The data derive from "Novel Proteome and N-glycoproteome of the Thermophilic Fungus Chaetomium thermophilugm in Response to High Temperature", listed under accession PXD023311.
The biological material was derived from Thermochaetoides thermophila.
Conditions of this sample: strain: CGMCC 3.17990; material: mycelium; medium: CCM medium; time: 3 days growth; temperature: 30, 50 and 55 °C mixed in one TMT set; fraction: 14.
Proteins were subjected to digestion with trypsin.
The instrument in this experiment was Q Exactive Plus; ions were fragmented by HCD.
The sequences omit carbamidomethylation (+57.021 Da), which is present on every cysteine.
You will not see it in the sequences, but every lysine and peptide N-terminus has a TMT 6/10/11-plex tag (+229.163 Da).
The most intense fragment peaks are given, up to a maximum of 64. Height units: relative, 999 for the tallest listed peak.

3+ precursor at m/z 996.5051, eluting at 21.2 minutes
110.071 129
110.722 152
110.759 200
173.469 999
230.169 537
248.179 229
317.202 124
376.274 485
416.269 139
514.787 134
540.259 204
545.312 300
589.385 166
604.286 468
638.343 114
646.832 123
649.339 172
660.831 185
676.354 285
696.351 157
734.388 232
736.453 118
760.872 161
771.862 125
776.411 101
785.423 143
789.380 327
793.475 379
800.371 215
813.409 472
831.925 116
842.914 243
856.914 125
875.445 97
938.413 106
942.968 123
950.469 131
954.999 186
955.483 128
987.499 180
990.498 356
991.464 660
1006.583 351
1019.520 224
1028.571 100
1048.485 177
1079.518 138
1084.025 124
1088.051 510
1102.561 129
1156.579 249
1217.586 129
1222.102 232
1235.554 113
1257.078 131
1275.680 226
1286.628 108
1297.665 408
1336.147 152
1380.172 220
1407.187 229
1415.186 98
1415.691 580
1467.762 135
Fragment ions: y1 +K = 376.274 | y3 +NV = 589.385 | y4 +F = 736.453 | y5 +G = 793.475 | y7 +NV = 1006.583 | y10 +PGD[+21.9819] = 1297.665 | y10(2+) = 649.339 | y12 +GL = 1467.762 | y12(2+) = 734.388 | y16(2+) = 954.999 | y17(2+) +E = 1019.520 | y18(2+) +H = 1088.051 | y19(2+) +H = 1156.579 | y20(2+) +M = 1222.102 | y21(2+) +E = 1286.628 | y22(2+) +V = 1336.147 | b1 +S = 317.202 | b2 +V = 416.269 | b3 +E = 545.312 | b4 +M = 676.354 | b5 +H = 813.409 | b6 +H = 950.469 | b7 +E = 1079.518 | b7(2+) = 540.259 | b8(2+) +Q = 604.286 | b9(2+) +L = 660.831 | b10(2+) +A = 696.351 | b11(2+) +E = 760.872 | b12(2+) +G = 789.380 | b16(2+) = 991.464 | b17(2+) +N = 1048.485 | b21(2+) = 1257.078 | precursor-H2O(3+) = 990.498 | imm. H = 110.071 | tag ion = 230.169
Possible sequences:
1) SVEMHHEQLAEGLPGDNVGFNVK with a sodium ion in place of a proton (+21.982 Da) (unlocalised) (0.90)
Source protein: Elongation factor 1-alpha (CTHT_0012210, G0S136) | Taxon: Chaetomium thermophilum | Measured neutral mass: 2986.493 Da